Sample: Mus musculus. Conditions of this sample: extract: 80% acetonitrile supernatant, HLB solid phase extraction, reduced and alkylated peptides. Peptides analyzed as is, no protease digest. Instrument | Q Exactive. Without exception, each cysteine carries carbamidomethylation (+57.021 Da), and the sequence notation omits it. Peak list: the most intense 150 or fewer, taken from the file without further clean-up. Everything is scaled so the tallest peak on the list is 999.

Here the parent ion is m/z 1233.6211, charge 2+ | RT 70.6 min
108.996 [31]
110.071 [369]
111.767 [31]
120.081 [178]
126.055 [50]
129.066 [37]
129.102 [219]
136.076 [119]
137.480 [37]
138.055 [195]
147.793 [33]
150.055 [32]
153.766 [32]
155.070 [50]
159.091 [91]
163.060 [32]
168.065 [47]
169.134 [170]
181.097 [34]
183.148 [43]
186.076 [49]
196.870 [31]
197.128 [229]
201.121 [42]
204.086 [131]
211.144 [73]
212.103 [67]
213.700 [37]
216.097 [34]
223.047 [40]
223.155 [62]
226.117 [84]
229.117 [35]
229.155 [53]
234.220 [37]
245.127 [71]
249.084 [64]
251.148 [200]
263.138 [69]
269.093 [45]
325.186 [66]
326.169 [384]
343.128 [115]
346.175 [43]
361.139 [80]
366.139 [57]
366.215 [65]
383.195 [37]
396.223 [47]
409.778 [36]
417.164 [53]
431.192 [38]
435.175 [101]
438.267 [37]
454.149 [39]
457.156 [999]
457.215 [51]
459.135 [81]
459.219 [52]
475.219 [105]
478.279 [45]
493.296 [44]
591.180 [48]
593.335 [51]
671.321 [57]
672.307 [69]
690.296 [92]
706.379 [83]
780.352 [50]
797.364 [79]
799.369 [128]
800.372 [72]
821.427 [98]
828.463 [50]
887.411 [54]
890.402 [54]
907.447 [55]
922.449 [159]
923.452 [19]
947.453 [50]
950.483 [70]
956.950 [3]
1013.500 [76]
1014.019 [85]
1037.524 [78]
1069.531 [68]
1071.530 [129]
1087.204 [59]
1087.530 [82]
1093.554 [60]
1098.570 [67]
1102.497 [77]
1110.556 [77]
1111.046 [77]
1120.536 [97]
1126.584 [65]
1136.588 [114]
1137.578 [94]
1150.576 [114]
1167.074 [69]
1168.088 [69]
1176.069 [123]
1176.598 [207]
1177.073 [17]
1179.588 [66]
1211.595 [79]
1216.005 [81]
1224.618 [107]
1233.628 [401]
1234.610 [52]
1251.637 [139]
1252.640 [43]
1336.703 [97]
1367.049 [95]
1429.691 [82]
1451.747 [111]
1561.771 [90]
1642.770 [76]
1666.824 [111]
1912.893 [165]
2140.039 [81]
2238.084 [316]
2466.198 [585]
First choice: PVEPFTESQSLTLTDVENLHLP, probability 99%
Mods: none
Theoretical neutral mass: 2465.2326 Da
Precursor error: -2.0 ppm
Explained intensity: 29%
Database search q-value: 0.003
Taxon: Bos taurus
Identified fragments: y2 (229.155) | y3 (366.215) | y5 (593.335) | y9 (1037.524) | y11 (1251.637) | y13 (1451.747) | y15 (1666.824) | b2 (197.128) | b3 (326.169) | b8 (887.411) | b10 (1102.497) | b13 (1429.691) | b20 (2238.084) | b21(2+) (1176.069) | y2-H2O (211.144) | y18-H2O(2+) (1013.500) | y18-NH3(2+) (1014.019) | y21-NH3(2+) (1176.598) | b20-H2O(2+) (1110.556) | b21-H2O(2+) (1167.074) | a2 (169.134) | precursor-H2O(2+) (1224.618) | PFT internal (346.175) | EPFT internal (475.219) | imm. H (110.071) | imm. F (120.081) | y11 M+1 (1252.640)